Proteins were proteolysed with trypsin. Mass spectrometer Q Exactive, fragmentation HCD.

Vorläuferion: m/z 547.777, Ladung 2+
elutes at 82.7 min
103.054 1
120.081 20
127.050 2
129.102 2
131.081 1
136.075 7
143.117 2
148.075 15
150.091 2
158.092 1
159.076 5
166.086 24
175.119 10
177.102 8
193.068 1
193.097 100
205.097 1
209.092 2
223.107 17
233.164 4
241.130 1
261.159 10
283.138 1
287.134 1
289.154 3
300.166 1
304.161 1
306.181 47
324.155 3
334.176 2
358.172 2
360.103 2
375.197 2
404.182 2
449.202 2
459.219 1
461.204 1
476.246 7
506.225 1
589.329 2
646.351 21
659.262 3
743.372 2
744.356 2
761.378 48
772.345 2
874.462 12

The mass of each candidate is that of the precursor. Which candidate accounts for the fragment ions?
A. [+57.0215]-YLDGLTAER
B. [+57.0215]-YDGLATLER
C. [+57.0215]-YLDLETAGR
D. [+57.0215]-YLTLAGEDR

The answer is A.

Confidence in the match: 0.85
Fragment annotation: y_1 at 175.119; y_2 at 304.161; y_3 at 375.197; y_4 at 476.246; y_5 at 589.329; y_6 at 646.351; y_7 at 761.378; y_8 at 874.462; b_2 at 334.176; b_3 at 449.202; b_4 at 506.225; y_1-NH3 at 158.092; y_2-NH3 at 287.134; y_3-NH3 at 358.172; y_4-NH3 at 459.219; y_7-H2O at 743.372; y_7-NH3 at 744.356; a_1 at 193.097; a_2 at 306.181; imm. Y at 136.075